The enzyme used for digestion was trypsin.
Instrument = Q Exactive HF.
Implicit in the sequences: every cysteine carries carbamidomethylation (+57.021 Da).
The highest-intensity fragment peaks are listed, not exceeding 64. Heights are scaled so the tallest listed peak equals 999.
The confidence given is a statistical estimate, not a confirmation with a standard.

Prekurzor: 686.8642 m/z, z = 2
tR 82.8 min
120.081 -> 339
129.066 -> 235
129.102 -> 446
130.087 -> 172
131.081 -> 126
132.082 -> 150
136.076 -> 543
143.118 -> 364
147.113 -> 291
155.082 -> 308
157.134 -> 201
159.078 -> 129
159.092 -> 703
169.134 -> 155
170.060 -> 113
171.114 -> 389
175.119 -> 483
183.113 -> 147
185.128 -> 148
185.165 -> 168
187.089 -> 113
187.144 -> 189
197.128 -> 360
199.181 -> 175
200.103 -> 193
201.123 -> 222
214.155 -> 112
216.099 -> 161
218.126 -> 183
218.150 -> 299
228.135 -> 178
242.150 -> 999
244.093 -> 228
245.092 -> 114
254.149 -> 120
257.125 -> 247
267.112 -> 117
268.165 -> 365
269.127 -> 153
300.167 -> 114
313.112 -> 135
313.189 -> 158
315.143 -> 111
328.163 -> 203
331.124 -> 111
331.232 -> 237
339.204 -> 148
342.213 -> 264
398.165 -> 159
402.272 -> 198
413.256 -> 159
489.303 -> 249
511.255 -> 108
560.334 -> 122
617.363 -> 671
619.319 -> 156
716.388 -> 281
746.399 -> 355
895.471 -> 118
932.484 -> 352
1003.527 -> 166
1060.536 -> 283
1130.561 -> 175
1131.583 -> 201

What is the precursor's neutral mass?
Neutral mass: 1371.714 Da; formula: (m/z − 1.00728) × 2.

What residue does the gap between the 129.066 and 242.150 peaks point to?
gap=113.084; residue=leucine or isoleucine (L/I); residue mass=113.084

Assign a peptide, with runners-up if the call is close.
AGIAGAWEGASALAK
Match confidence: 99%
Other possibilities: none

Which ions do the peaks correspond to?
b2 at 129.066; y1-H2O at 129.102; y1-NH3 at 130.087; y1 at 147.113; imm W at 159.092; int. AGA at 200.103; y2-NH3 at 201.123; a3 at 214.155; int. GAS at 216.099; y2 at 218.150; b3 at 242.150; b4 at 313.189; int. GAW at 315.143; y3 at 331.232; y4 at 402.272; y5 at 489.303; y6 at 560.334; y7 at 617.363; y8 at 746.399; y9 at 932.484; y10 at 1003.527; y11 at 1060.536; y12 at 1131.583